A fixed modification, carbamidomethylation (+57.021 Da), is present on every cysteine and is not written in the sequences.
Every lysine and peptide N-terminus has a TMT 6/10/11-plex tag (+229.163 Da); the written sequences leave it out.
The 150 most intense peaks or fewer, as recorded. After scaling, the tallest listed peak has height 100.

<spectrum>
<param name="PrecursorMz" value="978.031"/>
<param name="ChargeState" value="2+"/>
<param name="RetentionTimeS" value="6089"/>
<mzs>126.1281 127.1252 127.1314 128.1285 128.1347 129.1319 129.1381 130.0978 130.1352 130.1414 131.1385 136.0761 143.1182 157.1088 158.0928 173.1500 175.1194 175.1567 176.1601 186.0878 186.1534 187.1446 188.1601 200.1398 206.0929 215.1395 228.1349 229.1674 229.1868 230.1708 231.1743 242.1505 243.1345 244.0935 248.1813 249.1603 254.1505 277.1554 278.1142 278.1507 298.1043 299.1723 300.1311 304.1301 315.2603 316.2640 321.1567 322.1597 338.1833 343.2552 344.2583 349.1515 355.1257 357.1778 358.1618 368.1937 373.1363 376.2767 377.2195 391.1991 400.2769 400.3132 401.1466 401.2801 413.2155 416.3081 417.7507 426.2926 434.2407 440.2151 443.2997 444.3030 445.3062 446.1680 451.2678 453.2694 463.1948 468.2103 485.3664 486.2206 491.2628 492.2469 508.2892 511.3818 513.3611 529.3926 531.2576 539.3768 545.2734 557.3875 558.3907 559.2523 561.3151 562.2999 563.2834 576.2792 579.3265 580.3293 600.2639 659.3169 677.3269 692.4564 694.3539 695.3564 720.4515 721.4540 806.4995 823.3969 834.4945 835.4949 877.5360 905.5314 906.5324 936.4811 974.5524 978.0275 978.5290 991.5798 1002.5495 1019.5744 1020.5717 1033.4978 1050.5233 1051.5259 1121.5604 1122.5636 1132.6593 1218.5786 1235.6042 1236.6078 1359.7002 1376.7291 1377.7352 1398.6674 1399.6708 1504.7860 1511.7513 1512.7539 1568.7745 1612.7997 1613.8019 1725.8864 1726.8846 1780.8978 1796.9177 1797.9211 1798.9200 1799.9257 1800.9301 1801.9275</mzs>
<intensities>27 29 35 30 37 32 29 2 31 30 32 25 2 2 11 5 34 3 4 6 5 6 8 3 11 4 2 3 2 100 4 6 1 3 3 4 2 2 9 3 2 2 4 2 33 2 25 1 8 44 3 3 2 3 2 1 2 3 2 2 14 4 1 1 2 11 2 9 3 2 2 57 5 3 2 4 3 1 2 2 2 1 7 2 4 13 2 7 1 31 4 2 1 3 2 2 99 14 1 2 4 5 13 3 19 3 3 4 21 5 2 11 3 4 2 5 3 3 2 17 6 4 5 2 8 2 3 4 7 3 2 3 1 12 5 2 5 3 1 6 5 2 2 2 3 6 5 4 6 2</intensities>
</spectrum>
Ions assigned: 230.1708 is cleaved tag, 579.3265 is y_5, 444.3030 is b_2, 343.2552 is b_1, 128.1347 is tag reporter, 127.1314 is tag reporter, 175.1194 is y_1, 315.2603 is a_1, 131.1385 is tag reporter, 129.1319 is tag reporter, 130.1352 is tag reporter, 557.3875 is b_3, 130.1414 is tag reporter, 128.1285 is tag reporter, 127.1252 is tag reporter, 129.1381 is tag reporter, 126.1281 is tag reporter, 136.0761 is imm Y, 321.1567 is y_2-NH3, 834.4945 is b_5, 720.4515 is b_4, 1019.5744 is b_7, 580.3293 is y_5 iso1, 694.3539 is y_6, 529.3926 is a_3, 1398.6674 is y_12, 905.5314 is b_6, 158.0928 is y_1-NH3, 416.3081 is a_2, 426.2926 is b_2-H2O, 278.1142 is internal YN, 338.1833 is y_2, 1121.5604 is y_10, 539.3768 is b_3-H2O, 1235.6042 is y_11, 508.2892 is y_4, 1612.7997 is y_14, 186.0878 is internal NA, 187.1446 is internal TI-CO, 1020.5717 is b_7 iso1, 242.1505 is internal AGI, 1399.6708 is y_12 iso1, 835.4949 is b_5 iso1, 445.3062 is b_2 iso1, 692.4564 is a_4, 1613.8019 is y_14 iso1, 1050.5233 is y_9, 1511.7513 is y_13, 978.0275 is precursor++, 215.1395 is internal TI, 677.3269 is y_6-NH3, 231.1743 is cleaved tag iso1, 936.4811 is y_8, 1033.4978 is y_9-NH3, 823.3969 is y_7, 249.1603 is internal IY-CO, 1218.5786 is y_11-NH3, 300.1311 is internal NAN, 558.3907 is b_3 iso1, 562.2999 is y_5-NH3, 244.0935 is internal DAG, 434.2407 is y_3-NH3, 463.1948 is internal YNAN, 906.5324 is b_6 iso1, 1376.7291 is b_10, 349.1515 is internal YNA, 978.5290 is precursor++ iso1, 695.3564 is y_6 iso1, 806.4995 is a_5, 991.5798 is a_7, 357.1778 is internal NIE, 200.1398 is internal NI-CO, 721.4540 is b_4 iso1, 1512.7539 is y_13 iso1, 1236.6078 is y_11 iso1, 344.2583 is b_1 iso1, 1132.6593 is b_8, 277.1554 is internal IY, 1122.5636 is y_10 iso1, 316.2640 is a_1 iso1, 877.5360 is a_6, 358.1618 is internal IED, 373.1363 is internal EDAG, 413.2155 is internal NANI, 1002.5495 is b_7-NH3, 228.1349 is internal NI, 491.2628 is y_4-NH3, 451.2678 is y_3, 1051.5259 is y_9 iso1, 157.1088 is y_1-H2O, 299.1723 is internal ANI, 391.1991 is internal IYN, 1504.7860 is b_12, 1359.7002 is b_10-NH3, 492.2469 is internal TIYN, 322.1597 is y_2-NH3 iso1, 1377.7352 is b_10 iso1, 243.1345 is internal IE
Plausible peptides:
1. LTIYNANIEDAGIYR	99%
Mods: only the fixed ones; Formula: C85[13C]4H140N21[15N]O27; Calculated mass: 1954.0363 Da; Bonds covered: 14 of 14; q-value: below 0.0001; Neutral mass: 1954.047 Da; Stretches of unproven order: none

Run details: Sample species: Mus musculus. Conditions of this sample: material: spinal cord, Triton X-100 insoluble fraction; extract: 0.5% Triton X-100 insoluble fraction. Protease: trypsin. MS instrument: Orbitrap Fusion Lumos.